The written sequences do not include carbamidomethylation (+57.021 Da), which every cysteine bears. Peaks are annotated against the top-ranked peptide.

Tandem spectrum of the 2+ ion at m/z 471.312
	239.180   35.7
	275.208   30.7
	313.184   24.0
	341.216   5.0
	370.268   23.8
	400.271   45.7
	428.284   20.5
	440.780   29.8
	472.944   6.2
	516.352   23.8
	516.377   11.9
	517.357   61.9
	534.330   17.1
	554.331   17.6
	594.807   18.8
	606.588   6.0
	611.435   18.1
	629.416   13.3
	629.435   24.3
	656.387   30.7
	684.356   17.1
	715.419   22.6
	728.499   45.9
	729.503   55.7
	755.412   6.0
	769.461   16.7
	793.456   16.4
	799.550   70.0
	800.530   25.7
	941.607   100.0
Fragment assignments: 799.55 y8, 728.50 y7, 400.27 y8²⁺, 275.21 y2, 629.44 y6, 313.18 b4, 516.35 y5, 554.33 b7, 341.22 AVLG internal
Candidates:
1) AAAVLGAIKK (confident)
Elemental formula: C43H80N12O11 | Monoisotopic mass: 940.6070 Da | Explained intensity: 34% | Bonds covered: 6 of 9 | Protein match: Uncharacterized protein (CHLRE_09g415550v5, A8J4Z4) | Position in protein: 469-478 | Protein's organism: Chlamydomonas reinhardtii | Precursor neutral mass: 940.609 Da | Order not fixed by the main ion series: G6-A7

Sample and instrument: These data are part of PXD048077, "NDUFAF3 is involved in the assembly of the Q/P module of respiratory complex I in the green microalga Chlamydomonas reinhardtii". The biological material was derived from Chlamydomonas reinhardtii. Sample details: material: purified mitochondria; extract: immunoprecipitation eluate. Proteins were digested with trypsin. Measurements were performed with Q Exactive as the instrument.